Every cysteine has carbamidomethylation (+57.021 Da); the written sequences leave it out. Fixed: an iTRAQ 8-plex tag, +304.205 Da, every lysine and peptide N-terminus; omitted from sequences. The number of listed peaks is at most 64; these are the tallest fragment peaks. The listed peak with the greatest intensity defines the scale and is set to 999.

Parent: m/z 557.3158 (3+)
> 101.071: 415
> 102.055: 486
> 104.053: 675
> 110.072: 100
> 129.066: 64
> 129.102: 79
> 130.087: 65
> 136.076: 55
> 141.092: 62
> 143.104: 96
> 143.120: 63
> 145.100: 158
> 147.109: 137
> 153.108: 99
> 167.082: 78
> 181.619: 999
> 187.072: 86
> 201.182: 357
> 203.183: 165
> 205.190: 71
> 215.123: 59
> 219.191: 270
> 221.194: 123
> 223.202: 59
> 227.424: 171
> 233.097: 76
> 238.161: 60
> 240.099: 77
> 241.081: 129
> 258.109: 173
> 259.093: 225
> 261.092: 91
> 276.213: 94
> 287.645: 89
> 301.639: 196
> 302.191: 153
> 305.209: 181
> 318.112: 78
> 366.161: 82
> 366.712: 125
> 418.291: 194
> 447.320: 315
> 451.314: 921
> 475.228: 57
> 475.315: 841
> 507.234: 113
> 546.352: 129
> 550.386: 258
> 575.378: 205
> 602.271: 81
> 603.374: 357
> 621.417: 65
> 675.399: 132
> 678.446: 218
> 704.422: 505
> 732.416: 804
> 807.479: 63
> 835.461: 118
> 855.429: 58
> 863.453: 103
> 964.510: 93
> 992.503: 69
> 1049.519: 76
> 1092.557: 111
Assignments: -
Proposed sequence: unidentified
Measured neutral mass: 1668.926 Da

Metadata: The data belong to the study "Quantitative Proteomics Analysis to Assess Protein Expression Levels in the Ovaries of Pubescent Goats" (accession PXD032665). Species of origin: Capra hircus. Sample conditions: strain: Anhui white goat; material: ovary; itraq mix: prepubertal and pubertal ovaries. Digestion protease: trypsin. What were the spectra measured on? Q Exactive HF.